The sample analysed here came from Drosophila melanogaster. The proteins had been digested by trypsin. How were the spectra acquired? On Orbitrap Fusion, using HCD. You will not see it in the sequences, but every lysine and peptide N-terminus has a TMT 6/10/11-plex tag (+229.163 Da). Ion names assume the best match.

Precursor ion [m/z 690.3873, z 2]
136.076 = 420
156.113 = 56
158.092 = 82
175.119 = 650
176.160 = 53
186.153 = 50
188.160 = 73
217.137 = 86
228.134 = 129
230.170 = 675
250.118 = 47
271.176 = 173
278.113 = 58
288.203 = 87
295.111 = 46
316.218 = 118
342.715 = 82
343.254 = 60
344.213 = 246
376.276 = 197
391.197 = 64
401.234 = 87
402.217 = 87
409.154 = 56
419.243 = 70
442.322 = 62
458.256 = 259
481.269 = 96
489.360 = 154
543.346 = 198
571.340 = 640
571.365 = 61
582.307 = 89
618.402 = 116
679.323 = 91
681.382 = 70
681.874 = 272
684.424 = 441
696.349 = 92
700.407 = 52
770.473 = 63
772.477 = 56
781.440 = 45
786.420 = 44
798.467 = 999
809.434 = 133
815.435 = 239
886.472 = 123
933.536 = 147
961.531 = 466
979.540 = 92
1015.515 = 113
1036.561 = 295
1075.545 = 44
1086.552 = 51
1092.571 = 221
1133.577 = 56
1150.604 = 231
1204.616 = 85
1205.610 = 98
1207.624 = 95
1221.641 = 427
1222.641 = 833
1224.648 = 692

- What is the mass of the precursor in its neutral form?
  First m/z − 1.00728, then × 2: 1378.760 Da.

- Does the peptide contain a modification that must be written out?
  None to report.

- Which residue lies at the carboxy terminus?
  R (arginine).

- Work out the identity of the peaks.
  798.467  b6
230.170  intact tag
175.119  y1
571.340  b4
961.531  b7
684.424  b5
136.076  imm. Y
1036.561  y9
681.874  precursor-NH3²⁺
458.256  b3
344.213  b1
1092.571  b8
543.346  a4
271.176  y2-NH3
933.536  a7
809.434  y6
228.134  int. LN
316.218  a1
696.349  y5
979.540  y8
679.323  y5-NH3
582.307  y4
402.217  y3-NH3
288.203  y2
401.234  b2
158.092  y1-NH3
419.243  y3
681.382  precursor-H2O²⁺
391.197  int. LNY
770.473  a6
278.113  int. NY
409.154  int. NYM
250.118  int. NY-CO
295.111  int. YM
781.440  b6-NH3
1075.545  b8-NH3

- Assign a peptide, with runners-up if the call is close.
  NGGILNYMIR
Reliability: 99%

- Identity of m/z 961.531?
  The peak at m/z 961.531 is the ion b7, which here means the first 7 residues (NGGILNY), charge 1+.

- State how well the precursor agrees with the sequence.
  Error +0.5 ppm vs. calculated m/z 690.3870.

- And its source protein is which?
  Cytoplasmic aconitate hydratase (C7LA95), residues 919 to 928; number of other genes with the same peptide: 2.